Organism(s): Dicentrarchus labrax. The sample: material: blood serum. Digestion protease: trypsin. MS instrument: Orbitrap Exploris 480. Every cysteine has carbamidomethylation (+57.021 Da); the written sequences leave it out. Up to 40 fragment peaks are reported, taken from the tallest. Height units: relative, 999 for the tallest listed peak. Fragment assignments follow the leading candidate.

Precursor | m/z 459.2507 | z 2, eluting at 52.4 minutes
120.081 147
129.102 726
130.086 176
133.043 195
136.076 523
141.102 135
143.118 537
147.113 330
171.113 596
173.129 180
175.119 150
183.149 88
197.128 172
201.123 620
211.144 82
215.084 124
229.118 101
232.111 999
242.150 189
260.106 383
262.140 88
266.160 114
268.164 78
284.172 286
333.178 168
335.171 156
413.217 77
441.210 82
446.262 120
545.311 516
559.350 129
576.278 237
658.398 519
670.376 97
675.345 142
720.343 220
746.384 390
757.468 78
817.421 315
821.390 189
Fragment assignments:
129.102	y1-H2O
130.086	y1-NH3
133.043	a1
147.113	y1
232.111	a2
260.106	b2
268.164	int. PLG
335.171	y3
545.311	y5
658.398	y6
757.468	y7
Candidate sequences:
- CVLPLGMK	very high, 99%
Calculated monoisotopic mass: 916.4874 Da
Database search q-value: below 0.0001
Measured neutral mass: 916.487 Da
Order not shown by the fragments: P4-L5, G6-M7